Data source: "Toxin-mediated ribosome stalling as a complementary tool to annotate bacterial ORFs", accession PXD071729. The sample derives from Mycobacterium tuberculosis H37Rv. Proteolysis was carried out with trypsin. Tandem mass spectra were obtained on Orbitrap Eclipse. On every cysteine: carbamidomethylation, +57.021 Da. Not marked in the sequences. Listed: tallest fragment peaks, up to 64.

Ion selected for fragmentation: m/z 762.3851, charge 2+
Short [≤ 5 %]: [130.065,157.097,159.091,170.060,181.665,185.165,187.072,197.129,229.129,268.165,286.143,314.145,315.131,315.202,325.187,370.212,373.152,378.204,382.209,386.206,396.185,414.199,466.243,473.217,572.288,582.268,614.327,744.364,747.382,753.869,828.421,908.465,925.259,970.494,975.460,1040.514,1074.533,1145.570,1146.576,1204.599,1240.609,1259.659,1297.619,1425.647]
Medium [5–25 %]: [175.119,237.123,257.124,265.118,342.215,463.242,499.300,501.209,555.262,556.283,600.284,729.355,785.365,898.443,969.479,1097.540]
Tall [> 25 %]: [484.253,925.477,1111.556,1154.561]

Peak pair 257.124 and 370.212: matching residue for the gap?
The distance between the peaks is 113.088, which fits the residue mass of leucine or isoleucine (L/I), 113.084.

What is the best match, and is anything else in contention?
- GAAGIGGAALWDPPDR (prob. 0.99)

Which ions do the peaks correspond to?
* 159.091 = imm. W
* 175.119 = y1
* 229.129 = a4
* 257.124 = b4
* 342.215 = a5
* 370.212 = b5
* 466.243 = b7-H2O
* 484.253 = b7
* 753.869 = precursor-NH3++
* 785.365 = y6
* 898.443 = y7
* 969.479 = y8
* 1040.514 = b12
* 1097.540 = y10
* 1154.561 = y11
Probably mixed in: VGAGEWPVDDNPLR, charge 2, m/z 762.88; its peaks: b2 157.097, b5 414.199, y4 499.300, y5 614.327, y6 729.355, y7 828.421, y8 925.477, y9 1111.556, y11 1297.619